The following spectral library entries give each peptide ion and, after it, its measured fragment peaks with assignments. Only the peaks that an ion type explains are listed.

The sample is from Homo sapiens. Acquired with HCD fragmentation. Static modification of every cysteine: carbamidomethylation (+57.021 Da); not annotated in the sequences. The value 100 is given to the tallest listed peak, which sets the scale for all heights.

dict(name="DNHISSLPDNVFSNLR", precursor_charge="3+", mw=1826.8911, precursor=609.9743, peak_list=[
    (110.072, 3, "H immonium"),
    (120.081, 4, "F immonium"),
    (175.119, 8, "y1"),
    (213.088, 14, "int(PD)"),
    (327.131, 30, "int(PDN)"),
    (350.113, 3, "b3-NH3"),
    (367.138, 20, "b3"),
    (402.249, 3, "y3"),
    (426.200, 4, "int(PDNV)"),
    (452.226, 4, "a4"),
    (480.223, 15, "b4"),
    (489.280, 33, "y4"),
    (531.272, 10, "y9²⁺"),
    (567.255, 11, "b5"),
    (619.329, 3, "y5-NH3"),
    (636.351, 100, "y5"),
    (637.269, 3, "b6-NH3"),
    (654.288, 9, "b6"),
    (735.412, 14, "y6"),
    (739.376, 4, "a7"),
    (749.357, 27, "b7-H2O"),
    (767.371, 17, "b7"),
    (849.460, 9, "y7"),
    (947.472, 3, "y8-NH3"),
    (964.487, 12, "y8"),
    (979.449, 8, "b9"),
    (1044.521, 4, "y9-NH3"),
    (1061.555, 4, "y9"),
    (1093.504, 13, "b10")
])
Reliability: 99%

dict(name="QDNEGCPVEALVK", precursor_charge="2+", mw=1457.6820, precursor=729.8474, peak_list=[
    (101.071, 17, "a1"),
    (102.055, 7, "E immonium"),
    (129.102, 11, "y1-H2O"),
    (130.086, 11, "y1-NH3"),
    (133.043, 5, "C(cam) immonium"),
    (147.112, 28, "y1"),
    (169.133, 11, "int(PV-CO)"),
    (197.128, 5, "int(PV)"),
    (201.123, 8, "int(VE-CO)"),
    (216.096, 9, "a2"),
    (226.082, 13, "b2-H2O"),
    (227.066, 14, "b2-NH3"),
    (229.117, 6, "int(VE)"),
    (230.076, 5, "int(DN)"),
    (244.092, 32, "b2"),
    (246.181, 19, "y2"),
    (326.171, 18, "int(PVE)"),
    (340.124, 5, "b3-H2O"),
    (341.108, 24, "b3-NH3"),
    (358.134, 8, "b3"),
    (359.264, 11, "y3"),
    (397.208, 26, "int(PVEA)"),
    (430.301, 19, "y4"),
    (469.168, 9, "b4-H2O"),
    (470.151, 25, "b4-NH3"),
    (510.291, 19, "int(PVEAL)"),
    (526.190, 10, "b5-H2O"),
    (527.171, 12, "b5-NH3"),
    (544.198, 7, "b5"),
    (559.343, 18, "y5"),
    (609.357, 14, "int(PVEALV)"),
    (658.413, 5, "y6"),
    (686.217, 9, "b6-H2O"),
    (687.204, 5, "b6-NH3"),
    (720.841, 48, "prec-H2O²⁺"),
    (755.465, 100, "y7"),
    (915.491, 19, "y8"),
    (972.515, 53, "y9"),
    (1011.372, 5, "b9-H2O"),
    (1082.421, 10, "b10-H2O"),
    (1101.565, 11, "y10"),
    (1195.508, 10, "b11-H2O"),
    (1215.611, 16, "y11"),
    (1330.633, 9, "y12")
])
Reliability: 99%

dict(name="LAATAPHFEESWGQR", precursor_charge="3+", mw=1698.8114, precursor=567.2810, peak_list=[
    (110.073, 8, "H immonium"),
    (120.082, 2, "F immonium"),
    (143.083, 1, "int(AA)"),
    (145.099, 4, "int(AT-CO)"),
    (155.083, 8, "int(AT-H2O)"),
    (157.135, 62, "a2"),
    (159.093, 2, "W immonium"),
    (173.094, 5, "int(AT)"),
    (175.121, 7, "y1"),
    (185.130, 56, "b2"),
    (207.127, 7, "int(PH-CO)"),
    (226.121, 17, "int(AAT-H2O)"),
    (235.122, 38, "int(PH)"),
    (244.132, 8, "int(AAT)"),
    (256.168, 4, "b3"),
    (257.143, 2, "int(HF-CO)"),
    (285.137, 5, "int(HF)"),
    (306.159, 2, "int(APH)"),
    (343.176, 2, "y3-NH3"),
    (360.202, 10, "y3"),
    (382.191, 2, "int(PHF)"),
    (511.234, 2, "int(PHFE)"),
    (546.282, 8, "y4"),
    (588.271, 52, "y9²⁺"),
    (627.792, 10, "y10-H2O²⁺"),
    (633.317, 16, "y5"),
    (636.798, 100, "y10²⁺"),
    (672.317, 21, "y11²⁺"),
    (713.832, 4, "y12-H2O²⁺"),
    (722.838, 13, "y12²⁺"),
    (723.339, 17, "y12²⁺ M+1"),
    (749.355, 17, "y13-H2O²⁺"),
    (754.357, 2, "b14-H2O²⁺"),
    (758.359, 70, "y13²⁺"),
    (762.357, 17, "y6"),
    (784.876, 9, "y14-H2O²⁺"),
    (793.880, 53, "y14²⁺"),
    (873.398, 2, "y7-H2O"),
    (891.405, 30, "y7"),
    (1038.474, 67, "y8"),
    (1175.529, 19, "y9"),
    (1272.591, 36, "y10"),
    (1343.632, 2, "y11")
])
Reliability: 99%

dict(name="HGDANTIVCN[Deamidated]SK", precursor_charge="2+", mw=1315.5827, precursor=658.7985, peak_list=[
    (110.071, 82, "H immonium"),
    (129.102, 27, "y1-H2O"),
    (130.086, 11, "y1-NH3"),
    (133.043, 2, "C(cam) immonium"),
    (147.113, 22, "y1"),
    (167.092, 8, "a2"),
    (195.087, 30, "b2"),
    (216.133, 9, "y2-H2O"),
    (234.144, 100, "y2"),
    (292.105, 4, "b3-H2O"),
    (310.114, 11, "b3"),
    (349.173, 18, "y3"),
    (355.162, 4, "b7²⁺"),
    (363.095, 3, "int(CN[Deamidated]S)"),
    (381.149, 10, "b4"),
    (491.193, 4, "y4-H2O"),
    (495.191, 5, "b5"),
    (509.202, 23, "y4"),
    (578.231, 4, "b6-H2O"),
    (596.236, 14, "b6"),
    (608.269, 14, "y5"),
    (649.794, 20, "prec-H2O²⁺"),
    (681.329, 4, "a7"),
    (691.312, 5, "b7-H2O"),
    (709.328, 20, "b7"),
    (721.358, 3, "y6"),
    (780.401, 4, "a8"),
    (808.393, 23, "b8"),
    (822.389, 3, "y7"),
    (936.450, 3, "y8"),
    (968.429, 9, "b9"),
    (1007.487, 5, "y9"),
    (1065.426, 4, "b10-H2O"),
    (1083.445, 36, "b10"),
    (1122.493, 8, "y10"),
    (1179.528, 25, "y11")
])
Reliability: 99%